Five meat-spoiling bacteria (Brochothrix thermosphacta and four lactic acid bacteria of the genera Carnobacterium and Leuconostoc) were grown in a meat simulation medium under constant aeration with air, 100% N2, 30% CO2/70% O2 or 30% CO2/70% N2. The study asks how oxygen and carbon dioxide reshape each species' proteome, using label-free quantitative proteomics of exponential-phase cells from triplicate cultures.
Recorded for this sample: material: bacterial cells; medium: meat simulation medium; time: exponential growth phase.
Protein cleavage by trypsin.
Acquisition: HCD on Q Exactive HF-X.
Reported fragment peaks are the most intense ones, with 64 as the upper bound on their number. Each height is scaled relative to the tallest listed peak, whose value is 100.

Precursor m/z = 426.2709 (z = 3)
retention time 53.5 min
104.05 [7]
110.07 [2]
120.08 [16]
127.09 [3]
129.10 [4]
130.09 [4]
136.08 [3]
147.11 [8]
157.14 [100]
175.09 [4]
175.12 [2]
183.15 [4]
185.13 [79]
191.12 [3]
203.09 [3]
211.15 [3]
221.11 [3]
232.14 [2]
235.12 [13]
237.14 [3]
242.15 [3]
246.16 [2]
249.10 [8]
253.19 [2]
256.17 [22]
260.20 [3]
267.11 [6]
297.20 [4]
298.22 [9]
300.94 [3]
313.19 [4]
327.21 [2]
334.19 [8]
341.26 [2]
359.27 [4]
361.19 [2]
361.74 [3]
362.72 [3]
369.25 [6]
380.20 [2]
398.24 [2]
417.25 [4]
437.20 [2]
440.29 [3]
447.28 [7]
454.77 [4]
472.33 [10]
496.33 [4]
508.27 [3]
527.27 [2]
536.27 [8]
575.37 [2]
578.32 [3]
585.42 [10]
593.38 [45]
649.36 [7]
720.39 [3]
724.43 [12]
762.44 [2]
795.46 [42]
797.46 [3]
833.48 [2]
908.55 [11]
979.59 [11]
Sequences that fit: {"LAIAIAMPHVIK": "very high"}
Mods: none
Calculated monoisotopic mass: 1275.7737 Da
Share of listed intensity explained: 76%
Source protein: Aldehyde-alcohol dehydrogenase (adhE, A0AB35G039)
Position in protein: 779-790
Peptide ends: one end was not made by the enzyme
Order taken from the database: L1-A2
Ions assigned: 147.11 [y1]; 260.20 [y2]; 359.27 [y3]; 496.33 [y4]; 593.38 [y5]; 297.20 [y5^2]; 724.43 [y6]; 362.72 [y6^2]; 795.46 [y7]; 398.24 [y7^2]; 908.55 [y8]; 454.77 [y8^2]; 979.59 [y9]; 185.13 [b2]; 298.22 [b3]; 369.25 [b4]; 129.10 [y1-18]; 130.09 [y1-17]; 341.26 [y3-18]; 157.14 [a2]; 175.09 [internal AM-28]; 203.09 [internal AM]; 235.12 [internal PH]; 237.14 [internal HV]; 256.17 [internal AIA]; 334.19 [internal PHV]; 437.20 [internal AMPH]; 447.28 [internal PHVI]; 104.05 [immonium M]; 110.07 [immonium H]